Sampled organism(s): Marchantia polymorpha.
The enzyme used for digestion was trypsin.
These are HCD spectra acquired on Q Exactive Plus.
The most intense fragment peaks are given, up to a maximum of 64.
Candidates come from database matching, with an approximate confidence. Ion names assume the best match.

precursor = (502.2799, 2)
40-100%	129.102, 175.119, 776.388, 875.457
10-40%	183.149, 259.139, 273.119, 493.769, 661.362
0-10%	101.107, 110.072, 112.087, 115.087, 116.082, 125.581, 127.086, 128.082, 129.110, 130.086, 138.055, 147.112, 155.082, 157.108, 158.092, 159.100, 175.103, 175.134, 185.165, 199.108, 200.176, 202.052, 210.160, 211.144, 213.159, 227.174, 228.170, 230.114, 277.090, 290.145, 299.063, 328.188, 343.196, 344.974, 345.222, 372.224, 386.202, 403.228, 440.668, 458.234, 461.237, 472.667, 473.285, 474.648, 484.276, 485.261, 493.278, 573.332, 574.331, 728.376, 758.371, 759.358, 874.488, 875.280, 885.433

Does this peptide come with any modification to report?
The answer is no.

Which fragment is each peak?
175.119	y1 +R
345.222	y3 +GL
473.285	y4 +Q
574.331	y5 +T
661.362	y6 +S
776.388	y7 +D
875.457	y8 +V
228.170	b2 +KV
343.196	b3 +D
157.108	y1-H2O
158.092	y1-NH3
758.371	y7-H2O
759.358	y7-NH3
210.160	b2-H2O
211.144	b2-NH3
101.107	a1
200.176	a2
493.278	parent-H2O++
493.769	parent-NH3++
230.114	internal TQ
112.087	Imm-R-NH3

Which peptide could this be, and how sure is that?
1. KVDSTQGLR: 99%

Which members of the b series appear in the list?
b2 and b3.

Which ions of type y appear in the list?
y1, y3, y4, y5, y6, y7 and y8.